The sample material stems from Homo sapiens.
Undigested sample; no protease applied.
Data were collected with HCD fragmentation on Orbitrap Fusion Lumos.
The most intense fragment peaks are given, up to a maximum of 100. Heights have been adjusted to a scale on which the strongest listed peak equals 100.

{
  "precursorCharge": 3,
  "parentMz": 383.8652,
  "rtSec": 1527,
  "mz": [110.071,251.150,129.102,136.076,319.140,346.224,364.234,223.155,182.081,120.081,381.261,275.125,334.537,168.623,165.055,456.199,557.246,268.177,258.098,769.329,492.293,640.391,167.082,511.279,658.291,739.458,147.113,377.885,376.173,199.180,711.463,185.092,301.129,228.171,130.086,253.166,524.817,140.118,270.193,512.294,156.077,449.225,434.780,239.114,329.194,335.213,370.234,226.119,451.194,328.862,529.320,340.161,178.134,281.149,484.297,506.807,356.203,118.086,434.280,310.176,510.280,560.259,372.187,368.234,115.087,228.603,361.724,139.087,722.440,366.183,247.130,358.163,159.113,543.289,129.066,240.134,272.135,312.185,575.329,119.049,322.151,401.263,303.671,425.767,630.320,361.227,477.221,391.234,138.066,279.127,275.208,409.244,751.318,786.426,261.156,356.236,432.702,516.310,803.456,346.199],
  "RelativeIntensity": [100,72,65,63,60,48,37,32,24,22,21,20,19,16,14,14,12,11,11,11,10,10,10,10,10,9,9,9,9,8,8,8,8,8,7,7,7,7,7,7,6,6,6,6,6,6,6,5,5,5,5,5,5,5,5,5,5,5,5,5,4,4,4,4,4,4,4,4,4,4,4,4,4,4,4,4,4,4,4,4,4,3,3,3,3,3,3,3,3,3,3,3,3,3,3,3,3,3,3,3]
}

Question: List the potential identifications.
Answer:
- HLIQTTHHY, almost certain

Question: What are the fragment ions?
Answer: 182.081 y1, 319.140 y2, 456.199 y3, 228.603 y3++, 557.246 y4, 279.127 y4++, 658.291 y5, 251.150 b2, 364.234 b3, 492.293 b4, 301.129 y2-H2O, 769.329 y6-NH3, 346.224 b3-H2O, 575.329 b5-H2O, 223.155 a2, 239.114 int. TH, 247.130 int. HH-CO, 275.125 int. HH, 322.151 int. TTH-H2O, 340.161 int. TTH, 358.163 int. THH-H2O, 376.173 int. THH, 477.221 int. TTHH, 110.071 Imm-H, 136.076 Imm-Y
Likely also present: LRNQKVKYV, charge 3, m/z 383.24; its peaks: 118.086 y1, 270.193 b2, 281.149 y2, 409.244 y3, 512.294 b4, 640.391 b5, 739.458 b6